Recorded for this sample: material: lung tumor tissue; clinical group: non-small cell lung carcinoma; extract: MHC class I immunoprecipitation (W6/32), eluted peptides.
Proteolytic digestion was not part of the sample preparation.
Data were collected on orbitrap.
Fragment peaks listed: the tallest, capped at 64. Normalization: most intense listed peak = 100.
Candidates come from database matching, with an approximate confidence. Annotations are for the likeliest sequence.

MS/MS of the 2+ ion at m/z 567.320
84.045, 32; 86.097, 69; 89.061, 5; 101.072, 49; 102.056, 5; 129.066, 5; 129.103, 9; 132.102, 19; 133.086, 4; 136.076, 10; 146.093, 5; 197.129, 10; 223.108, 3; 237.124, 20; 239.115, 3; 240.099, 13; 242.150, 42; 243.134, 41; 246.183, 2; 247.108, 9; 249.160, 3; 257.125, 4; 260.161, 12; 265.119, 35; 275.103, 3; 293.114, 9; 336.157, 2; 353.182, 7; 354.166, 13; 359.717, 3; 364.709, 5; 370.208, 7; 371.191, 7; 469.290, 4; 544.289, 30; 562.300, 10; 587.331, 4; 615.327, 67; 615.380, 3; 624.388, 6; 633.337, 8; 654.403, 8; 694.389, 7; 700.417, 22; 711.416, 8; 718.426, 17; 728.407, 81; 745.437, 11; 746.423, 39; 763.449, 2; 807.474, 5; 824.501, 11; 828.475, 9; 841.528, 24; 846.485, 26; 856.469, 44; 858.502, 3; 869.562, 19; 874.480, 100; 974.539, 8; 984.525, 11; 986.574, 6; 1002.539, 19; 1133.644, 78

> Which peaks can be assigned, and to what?
  132.102 y1
  260.161 y2
  841.528 y7
  293.114 b2
  562.300 b4
  633.337 b5
  746.423 b6
  874.480 b7
  1002.539 b8
  242.150 y2-H2O
  243.134 y2-NH3
  370.208 y3-H2O
  371.191 y3-NH3
  711.416 y6-NH3
  824.501 y7-NH3
  275.103 b2-H2O
  544.289 b4-H2O
  615.327 b5-H2O
  728.407 b6-H2O
  364.709 b6-H2O++
  856.469 b7-H2O
  984.525 b8-H2O
  102.056 a1
  265.119 a2
  718.426 a6
  846.485 a7
  974.539 a8
  257.125 internal-QQ
  469.290 internal-RALQ
  84.045 imm. E-H2O
  86.097 imm. L/I
  101.072 imm. Q
  136.076 imm. Y

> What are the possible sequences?
EYIRALQQL
Probability: 99%

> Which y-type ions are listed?
y1, y2 and y7.

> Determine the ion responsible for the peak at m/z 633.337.
Assignment for m/z 633.337: b5, i.e. the first 5 residues (EYIRA), charge 1+.

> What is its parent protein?
Achaete-scute homolog 1 (ASCL1, P50553), residues 165 to 173.